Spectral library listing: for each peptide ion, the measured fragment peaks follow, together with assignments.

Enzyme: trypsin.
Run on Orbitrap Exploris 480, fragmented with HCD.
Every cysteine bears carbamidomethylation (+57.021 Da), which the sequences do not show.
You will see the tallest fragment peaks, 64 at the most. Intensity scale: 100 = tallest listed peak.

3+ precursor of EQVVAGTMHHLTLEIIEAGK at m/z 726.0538
    110.071:28 "immonium H"
    120.081:17
    129.066:45 "int(AG)"
    129.102:27 "y1-H2O"
    130.086:13 "y1-NH3"
    136.076:19
    147.076:24
    147.113:20 "y1"
    155.081:13
    171.149:20
    175.119:38
    185.165:19
    203.103:25
    204.135:26 "y2"
    210.026:13
    212.103:11
    240.098:100 "b2-H2O"
    241.082:16 "b2-NH3"
    258.109:73 "b2"
    260.106:19
    270.145:20
    272.172:31
    275.172:36 "y3"
    284.124:12
    311.172:33
    339.166:75 "b3-H2O"
    343.208:37
    357.177:27 "b3"
    372.224:20
    394.209:12
    404.215:18 "y4"
    410.240:12
    438.235:19 "b4-H2O"
    468.203:18
    517.297:12 "y5"
    581.107:12
    582.363:27
    659.355:11
    680.884:13 "y12++"
    681.388:15 "y12++ isotope"
    701.789:18
    707.784:29
    710.792:14
    716.792:26
    717.295:32
    719.317:23
    757.398:47
    797.421:12
    825.439:56 "y15++"
    852.451:15 "y16-NH3++"
    860.956:78 "y16++"
    870.484:33
    879.349:13
    910.490:32 "y17++"
    910.991:61 "y17++ isotope"
    960.026:26 "y18++"
    960.525:35 "y18++ isotope"
    973.558:29 "y9"
    986.479:14
    1085.547:22
    1086.637:19 "y10"
    1198.637:12
    1204.621:12
    1223.701:37 "y11"
Conf.: 99%